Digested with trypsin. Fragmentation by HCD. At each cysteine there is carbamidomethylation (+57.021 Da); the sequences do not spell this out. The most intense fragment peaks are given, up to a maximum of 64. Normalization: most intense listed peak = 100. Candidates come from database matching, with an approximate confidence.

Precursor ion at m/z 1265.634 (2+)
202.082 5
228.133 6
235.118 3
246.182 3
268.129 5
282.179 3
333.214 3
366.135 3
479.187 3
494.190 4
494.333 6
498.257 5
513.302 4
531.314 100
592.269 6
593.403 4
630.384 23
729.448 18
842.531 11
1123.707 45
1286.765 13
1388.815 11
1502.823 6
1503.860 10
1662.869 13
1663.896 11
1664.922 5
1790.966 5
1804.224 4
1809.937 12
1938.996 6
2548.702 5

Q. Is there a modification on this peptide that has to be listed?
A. No, none to report.

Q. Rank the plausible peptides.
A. INSNYEFCDTYPAIIVVPTSVK
Estimated confidence: 99%
Close rivals: none

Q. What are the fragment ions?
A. y2 at 246.182; y3 at 333.214; y5 at 531.314; y6 at 630.384; y7 at 729.448; y8 at 842.531; y11 at 1123.707; y12 at 1286.765; y14 at 1502.823; y15 at 1662.869; y16 at 1809.937; y17 at 1938.996; b2 at 228.133; b5 at 592.269; y5-H2O at 513.302; internal NS at 202.082; internal PAI at 282.179; internal NSNY at 479.187; internal SNYE at 494.190; internal PAIIV at 494.333; internal PAIIVV at 593.403

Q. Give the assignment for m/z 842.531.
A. The signal at m/z 842.531 corresponds to y8, namely the last 8 residues (IVVPTSVK), charge 1+.

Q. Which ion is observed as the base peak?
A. That's y5 at m/z 531.314, in other words the last 5 residues (PTSVK), charge 1+.